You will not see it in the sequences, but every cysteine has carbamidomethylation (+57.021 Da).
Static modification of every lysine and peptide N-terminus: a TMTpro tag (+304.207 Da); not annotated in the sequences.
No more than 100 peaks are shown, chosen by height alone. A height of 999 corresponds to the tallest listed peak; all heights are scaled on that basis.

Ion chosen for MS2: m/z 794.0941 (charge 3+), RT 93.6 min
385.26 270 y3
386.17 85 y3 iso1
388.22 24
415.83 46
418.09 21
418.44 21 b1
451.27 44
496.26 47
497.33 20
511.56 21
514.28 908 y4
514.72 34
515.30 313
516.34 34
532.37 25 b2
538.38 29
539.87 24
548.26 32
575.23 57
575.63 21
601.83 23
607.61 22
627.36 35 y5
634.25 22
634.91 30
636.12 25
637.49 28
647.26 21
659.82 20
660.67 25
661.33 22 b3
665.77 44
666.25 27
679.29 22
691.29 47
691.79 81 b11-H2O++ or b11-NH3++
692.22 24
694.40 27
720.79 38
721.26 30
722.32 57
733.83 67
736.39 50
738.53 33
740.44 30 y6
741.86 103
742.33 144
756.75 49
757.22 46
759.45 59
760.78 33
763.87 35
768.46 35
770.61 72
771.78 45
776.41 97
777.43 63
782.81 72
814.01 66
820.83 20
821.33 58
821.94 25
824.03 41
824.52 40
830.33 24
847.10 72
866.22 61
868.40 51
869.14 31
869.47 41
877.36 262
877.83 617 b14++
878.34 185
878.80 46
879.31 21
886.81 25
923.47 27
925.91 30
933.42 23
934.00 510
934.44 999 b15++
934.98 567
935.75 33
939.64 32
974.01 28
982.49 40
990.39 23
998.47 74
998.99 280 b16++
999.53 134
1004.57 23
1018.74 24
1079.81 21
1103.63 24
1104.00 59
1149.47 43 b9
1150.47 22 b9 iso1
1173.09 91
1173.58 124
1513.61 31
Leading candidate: INETSDGGASYLQLLEPIR
Probability correct: 99%
Molecular formula: C98[13C]7H171N25[15N]2O35 | Calculated mass: 2379.2606 Da | Explained intensity: 39% | Backbone bonds with an ion: 8 of 18 | Source protein: Methylmalonyl-CoA epimerase, Ethylmalonyl-CoA epimerase (KY5_5516c, A0A291QGC0)

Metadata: The origin of the sample is Streptomyces formicae. Sample details: material: whole-cell biomass; medium: SFM agar; time: 5 days growth. Proteolysis: trypsin. The spectra come from Orbitrap Eclipse, and fragmentation was by CID. Expect fragment mass errors of up to 0.5 m/z.